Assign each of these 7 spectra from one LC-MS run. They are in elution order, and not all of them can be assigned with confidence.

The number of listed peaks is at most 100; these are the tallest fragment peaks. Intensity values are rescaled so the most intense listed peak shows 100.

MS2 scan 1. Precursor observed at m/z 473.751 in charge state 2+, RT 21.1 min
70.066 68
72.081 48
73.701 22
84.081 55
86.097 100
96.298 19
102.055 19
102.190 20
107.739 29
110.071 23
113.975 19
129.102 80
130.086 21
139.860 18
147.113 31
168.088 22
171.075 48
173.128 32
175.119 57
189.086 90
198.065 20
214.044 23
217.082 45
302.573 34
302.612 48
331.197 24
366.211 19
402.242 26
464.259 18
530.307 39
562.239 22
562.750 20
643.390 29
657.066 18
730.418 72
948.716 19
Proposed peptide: TDSGAILNR, 0.70
Peak labels:
86.10,L/I immonium
189.09,a2+
730.42,y7+
175.12,y1+
217.08,b2+
643.39,y6+
402.24,y3+

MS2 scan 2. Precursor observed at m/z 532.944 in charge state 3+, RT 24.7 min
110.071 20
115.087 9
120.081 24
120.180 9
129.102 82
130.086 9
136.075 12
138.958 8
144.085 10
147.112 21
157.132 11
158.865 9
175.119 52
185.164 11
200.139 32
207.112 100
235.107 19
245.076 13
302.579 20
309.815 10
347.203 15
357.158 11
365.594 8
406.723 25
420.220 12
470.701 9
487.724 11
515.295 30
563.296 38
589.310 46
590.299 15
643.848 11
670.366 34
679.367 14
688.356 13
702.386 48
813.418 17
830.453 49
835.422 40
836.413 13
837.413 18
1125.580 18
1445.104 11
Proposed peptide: KDEVPMQVHLASSR, 0.90
Residues the ladder does not order: K1-V4, P5-V8, H9-L10, A11-S13
Peak labels:
175.12,y1+
589.31,b10++
563.30,y10++
670.37,y6+
515.30,y5-H2O+
110.07,H immonium
1125.58,y10+
420.22,y4+
357.16,internal-PMQ

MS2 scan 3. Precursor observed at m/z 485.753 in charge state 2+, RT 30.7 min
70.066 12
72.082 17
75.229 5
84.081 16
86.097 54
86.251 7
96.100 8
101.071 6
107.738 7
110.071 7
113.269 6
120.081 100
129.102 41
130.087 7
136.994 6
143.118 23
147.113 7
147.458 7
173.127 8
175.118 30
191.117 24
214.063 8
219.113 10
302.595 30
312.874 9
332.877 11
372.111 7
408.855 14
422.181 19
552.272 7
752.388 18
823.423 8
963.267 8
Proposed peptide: FASLNYGAK, 0.75
Peak labels:
120.08,F immonium
86.10,L/I immonium
129.10,y1-H2O+
191.12,a2+
752.39,y7+
84.08,K-NH3 immonium
219.11,b2+
823.42,y8+
147.11,y1+
552.27,y5+
130.09,y1-NH3+

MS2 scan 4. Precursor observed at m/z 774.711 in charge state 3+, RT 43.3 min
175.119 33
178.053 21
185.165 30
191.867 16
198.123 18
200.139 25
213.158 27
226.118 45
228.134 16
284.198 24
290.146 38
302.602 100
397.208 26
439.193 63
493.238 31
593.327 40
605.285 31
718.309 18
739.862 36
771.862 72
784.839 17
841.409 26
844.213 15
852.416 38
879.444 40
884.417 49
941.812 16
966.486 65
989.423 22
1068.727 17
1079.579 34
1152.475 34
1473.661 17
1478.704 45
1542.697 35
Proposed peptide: QVGNGVPQPTNEM[Oxidation]IHVSIDDR, 0.90
Residues the ladder does not order: Q1-V2, G3-V6, P7-Q8, P9-I14, H15-V16, S17-D19
Peak labels:
771.86,y13++
439.19,b5-NH3+
884.42,y15++
852.42,y15-CH4SO++
290.15,y2+
739.86,y13-CH4SO++
1542.70,y13+
175.12,y1+
605.29,y5+
841.41,y7+
200.14,a2+
228.13,b2+

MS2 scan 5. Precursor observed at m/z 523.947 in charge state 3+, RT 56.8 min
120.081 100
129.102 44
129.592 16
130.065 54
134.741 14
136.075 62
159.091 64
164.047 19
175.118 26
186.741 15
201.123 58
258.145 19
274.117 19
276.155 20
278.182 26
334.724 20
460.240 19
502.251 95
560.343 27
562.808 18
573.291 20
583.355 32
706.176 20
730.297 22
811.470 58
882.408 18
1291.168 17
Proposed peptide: ALREILDWAPEEK, 0.90
Residues the ladder does not order: A1-I5, L6-D7, P10-E11, E12-K13
Peak labels:
502.25,y4+
159.09,W immonium
811.47,b7+
129.10,y1-H2O+
583.36,b5+
573.29,y5+
276.16,y2+
258.15,y2-H2O+

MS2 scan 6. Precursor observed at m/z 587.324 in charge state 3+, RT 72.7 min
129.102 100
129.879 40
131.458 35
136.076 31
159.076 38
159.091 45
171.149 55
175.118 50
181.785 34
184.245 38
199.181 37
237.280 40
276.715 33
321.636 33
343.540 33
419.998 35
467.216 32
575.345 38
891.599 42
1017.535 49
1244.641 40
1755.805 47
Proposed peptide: no peptide assigned

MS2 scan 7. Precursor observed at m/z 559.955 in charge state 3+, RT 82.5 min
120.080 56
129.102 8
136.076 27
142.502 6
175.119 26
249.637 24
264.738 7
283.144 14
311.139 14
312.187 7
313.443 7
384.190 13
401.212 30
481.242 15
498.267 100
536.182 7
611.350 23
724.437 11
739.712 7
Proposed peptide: unassigned

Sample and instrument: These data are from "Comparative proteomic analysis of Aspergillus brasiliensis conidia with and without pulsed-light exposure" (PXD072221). Origin (species): Aspergillus brasiliensis CBS 101740. enzyme=trypsin. The mass spectrometer was Q Exactive HF.